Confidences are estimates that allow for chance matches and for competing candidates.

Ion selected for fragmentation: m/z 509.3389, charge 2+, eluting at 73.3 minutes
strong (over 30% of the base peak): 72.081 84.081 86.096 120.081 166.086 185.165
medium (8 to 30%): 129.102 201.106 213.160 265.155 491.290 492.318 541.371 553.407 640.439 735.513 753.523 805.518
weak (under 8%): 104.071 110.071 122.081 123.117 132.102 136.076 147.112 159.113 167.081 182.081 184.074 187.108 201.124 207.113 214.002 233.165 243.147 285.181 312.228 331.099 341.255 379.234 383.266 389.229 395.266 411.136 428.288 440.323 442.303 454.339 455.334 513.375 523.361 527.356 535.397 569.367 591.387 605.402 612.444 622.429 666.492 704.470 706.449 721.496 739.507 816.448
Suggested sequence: IVVKIISVF [very strong]
Mods: none
Molecular formula: C51H88N10O11
Protein match: HEAT repeat-containing protein 1 (HEATR1, Q9H583)
Residues: 1375-1383
Fragment assignments: 72.08 is immonium V, 84.08 is immonium K-NH3, 86.10 is immonium L/I, 120.08 is immonium F, 159.11 is internal SV-CO, 166.09 is y1, 185.17 is a2, 187.11 is internal SV, 201.12 is internal IS, 213.16 is b2, 265.16 is y2, 312.23 is b3, 341.26 is internal VKI, 440.32 is b4, 442.30 is internal KIIS, 454.34 is internal VKII, 535.40 is b5-H2O, 553.41 is b5, 666.49 is b6, 706.45 is y6, 735.51 is b7-H2O, 753.52 is b7, 805.52 is y7

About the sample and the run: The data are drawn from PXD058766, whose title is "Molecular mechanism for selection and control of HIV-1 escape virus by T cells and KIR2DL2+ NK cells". Organisms in this study: Homo sapiens and Human immunodeficiency virus 1. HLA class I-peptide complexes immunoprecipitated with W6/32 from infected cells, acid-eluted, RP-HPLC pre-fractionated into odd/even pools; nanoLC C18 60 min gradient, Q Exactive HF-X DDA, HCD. The sample: strain: CD4.221-C*12:02; material: B lymphoblastoid cells; treatment: HIV-1 NL4-3 PolV472A infection; genotype: virus Pol V472A mutant; time: 3 days post infection; extract: HLA class I peptides (W6/32 immunoprecipitation); fraction: even fraction pool. Measurement was carried out with no protease digestion.